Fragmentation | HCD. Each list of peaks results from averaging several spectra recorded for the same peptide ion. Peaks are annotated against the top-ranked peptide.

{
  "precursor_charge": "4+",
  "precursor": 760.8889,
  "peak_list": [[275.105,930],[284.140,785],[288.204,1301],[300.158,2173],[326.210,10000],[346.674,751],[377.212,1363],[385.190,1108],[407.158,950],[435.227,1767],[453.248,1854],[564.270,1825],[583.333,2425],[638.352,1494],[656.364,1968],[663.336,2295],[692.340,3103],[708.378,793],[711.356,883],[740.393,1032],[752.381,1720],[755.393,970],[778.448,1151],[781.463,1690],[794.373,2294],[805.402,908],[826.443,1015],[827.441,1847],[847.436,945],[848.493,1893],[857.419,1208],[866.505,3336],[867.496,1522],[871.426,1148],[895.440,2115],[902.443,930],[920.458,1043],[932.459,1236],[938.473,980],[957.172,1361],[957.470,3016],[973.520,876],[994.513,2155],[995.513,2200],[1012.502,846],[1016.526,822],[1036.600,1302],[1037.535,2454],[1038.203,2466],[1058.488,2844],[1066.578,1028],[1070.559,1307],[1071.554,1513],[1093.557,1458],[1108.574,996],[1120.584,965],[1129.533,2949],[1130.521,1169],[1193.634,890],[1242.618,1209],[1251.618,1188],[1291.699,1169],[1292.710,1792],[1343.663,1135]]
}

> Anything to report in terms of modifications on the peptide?
No modification to report.

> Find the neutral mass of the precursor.
It is 3039.526 Da, since (m/z − 1.00728) × 4 gives that value.

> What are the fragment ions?
435.227 y5
564.270 y6
663.336 y7
794.373 y8
1058.488 y10
1129.533 y11
1242.618 y12
1343.663 y13
857.419 y16²⁺
656.364 b6
377.212 b7²⁺
866.505 b8
1036.600 b10
805.402 y15-NH3²⁺
920.458 y18-H2O²⁺
638.352 b6-H2O
848.493 b8-H2O
583.333 b11-H2O²⁺
385.190 PWT internal
867.496 b8 13C
1130.521 y11 13C

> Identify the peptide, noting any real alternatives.
ELKGEVPLIGFSGSPWTLATYMVEGGSSK
Chance of being right: 99%